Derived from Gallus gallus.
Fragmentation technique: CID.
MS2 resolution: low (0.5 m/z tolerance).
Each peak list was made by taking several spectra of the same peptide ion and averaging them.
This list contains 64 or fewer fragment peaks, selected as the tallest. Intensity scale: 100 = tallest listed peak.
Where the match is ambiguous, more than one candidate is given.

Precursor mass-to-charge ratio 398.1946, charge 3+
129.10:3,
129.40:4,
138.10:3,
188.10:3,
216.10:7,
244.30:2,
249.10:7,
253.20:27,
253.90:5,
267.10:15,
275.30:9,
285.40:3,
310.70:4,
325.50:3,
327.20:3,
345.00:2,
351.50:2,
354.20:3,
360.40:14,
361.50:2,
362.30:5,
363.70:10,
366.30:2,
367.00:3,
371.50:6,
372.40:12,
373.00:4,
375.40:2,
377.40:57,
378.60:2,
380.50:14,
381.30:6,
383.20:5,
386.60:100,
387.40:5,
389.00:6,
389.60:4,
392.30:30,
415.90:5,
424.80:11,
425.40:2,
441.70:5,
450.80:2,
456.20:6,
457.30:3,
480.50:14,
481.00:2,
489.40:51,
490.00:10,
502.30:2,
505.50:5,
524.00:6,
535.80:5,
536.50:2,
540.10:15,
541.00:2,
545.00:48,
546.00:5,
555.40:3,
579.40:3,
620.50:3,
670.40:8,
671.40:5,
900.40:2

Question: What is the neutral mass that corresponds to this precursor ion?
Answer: 1191.562 Da, calculated as (m/z − 1.00728) × 3.

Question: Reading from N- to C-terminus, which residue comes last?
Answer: It is lysine (K).

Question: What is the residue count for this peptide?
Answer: A total of 10 residues.

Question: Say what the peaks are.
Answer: 275.30 y2 | 253.20 y4++ | 310.70 y5++ | 424.80 y7++ | 489.40 y8++ | 540.10 y9++ | 216.10 b2 | 480.50 y8-H2O++ | 456.20 b4-H2O | 386.60 b7-H2O++ | 188.10 a2 | 360.40 y6++ or y9+++ | 392.30 parent-H2O+++ | 457.30 b4-H2O 13C

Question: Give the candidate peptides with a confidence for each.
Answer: NTEEVDTEKK 0.99

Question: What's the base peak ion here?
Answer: m/z: 386.60 | Ion: b7-H2O++ | Description: the first 7 residues (NTEEVDT), charge 2+ after loss of water

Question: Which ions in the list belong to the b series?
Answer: b2.

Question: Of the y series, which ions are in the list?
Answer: y2, y4, y5, y7, y8 and y9.